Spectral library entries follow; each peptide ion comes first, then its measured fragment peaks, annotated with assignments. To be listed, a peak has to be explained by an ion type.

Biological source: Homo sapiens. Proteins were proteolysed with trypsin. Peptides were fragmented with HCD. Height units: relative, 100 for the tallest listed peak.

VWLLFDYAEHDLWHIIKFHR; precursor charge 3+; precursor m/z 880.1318
110.072 8 immonium H
120.081 5 immonium F
136.076 5 immonium Y
159.092 12 immonium W
175.119 17 y1
199.180 7 LL-CO internal
227.175 6 LL internal
258.160 34 a2
272.176 8 WL-CO internal
286.155 100 b2
300.171 9 WL internal
312.178 8 y2
399.239 39 b3
413.256 4 WLL internal
459.246 13 y3
512.324 4 b4
587.341 16 y4
700.425 20 y5
751.412 11 y11++
813.510 14 y6
815.934 5 y12++
851.452 8 y13++
932.984 16 y14++
933.485 20 y14++ 13C
950.568 17 y7
990.498 16 y15++
1064.034 31 y16++
1120.575 23 y17++
1121.076 35 y17++ 13C
1136.647 9 y8
1177.119 19 y18++
1177.622 32 y18++ 13C
1249.734 9 y9
1364.760 6 y10
How sure: near certain

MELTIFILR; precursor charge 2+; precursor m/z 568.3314
102.055 2 immonium E
104.053 33 immonium M
120.081 4 immonium F
175.119 9 y1
187.144 6 LT-CO internal
197.128 3 LT-H2O internal
215.139 9 LT internal
233.096 59 a2
261.090 80 b2
271.178 3 y2-NH3
288.203 5 y2
362.209 3 TIF internal
374.176 11 b3
401.287 8 y3
457.212 9 b4-H2O
475.223 6 b4
548.356 44 y4
661.440 40 y5
762.487 89 y6
857.553 4 y7-H2O
875.571 100 y7
986.595 9 y8-H2O
1004.613 34 y8
How sure: near certain